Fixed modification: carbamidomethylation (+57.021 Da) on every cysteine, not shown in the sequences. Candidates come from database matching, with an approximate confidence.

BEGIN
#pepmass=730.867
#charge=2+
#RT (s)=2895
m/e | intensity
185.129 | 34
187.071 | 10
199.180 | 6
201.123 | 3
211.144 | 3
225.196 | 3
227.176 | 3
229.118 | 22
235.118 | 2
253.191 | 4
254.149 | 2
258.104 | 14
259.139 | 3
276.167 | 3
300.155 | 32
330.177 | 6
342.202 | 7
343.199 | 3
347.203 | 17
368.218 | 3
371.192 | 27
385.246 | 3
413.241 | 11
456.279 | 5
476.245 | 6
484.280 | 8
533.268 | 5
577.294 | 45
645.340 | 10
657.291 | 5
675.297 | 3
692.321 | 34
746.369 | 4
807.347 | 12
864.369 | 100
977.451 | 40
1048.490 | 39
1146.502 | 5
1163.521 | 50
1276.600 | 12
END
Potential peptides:
1. ALIDALGDDTEATR	99%
Monoisotopic mass: 1459.7155 Da | Explained intensity: 85% | Bonds covered: 11 of 13 | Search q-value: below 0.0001 | Protein: TOG domain-containing protein (LMXM_18_0820, E9ARL9) | Species: Leishmania mexicana | Neutral mass: 1459.719 Da | Residues whose order the peaks leave open: A1-L2, T13-R14
Peaks accounted for: b2 = 185.129 | internal DA = 187.071 | internal LI-CO = 199.180 | internal ID-CO = 201.123 | internal LI = 227.176 | internal ID = 229.118 | y2-NH3 = 259.139 | y2 = 276.167 | internal IDA = 300.155 | y3-NH3 = 330.177 | internal LID = 342.202 | y3 = 347.203 | a4 = 385.246 | b4 = 413.241 | a5 = 456.279 | y4 = 476.245 | b5 = 484.280 | y5 = 577.294 | y6-NH3 = 675.297 | y6 = 692.321 | y7 = 807.347 | y8 = 864.369 | y9 = 977.451 | y10 = 1048.490 | y11 = 1163.521 | y12 = 1276.600

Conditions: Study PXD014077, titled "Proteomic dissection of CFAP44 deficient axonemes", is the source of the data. Source species: Leishmania mexicana MHOM/GT/2001/U1103. Sample conditions: strain: MHOM/GT/2001/U1103 Cas9 T7; material: flagellar skeletons (axonemes) of promastigotes; genotype: parental (Cas9 T7); extract: detergent- and salt-insoluble flagellar skeleton fraction. Digestion enzyme: trypsin. Instrument used: Q Exactive. Fragmentation used: HCD.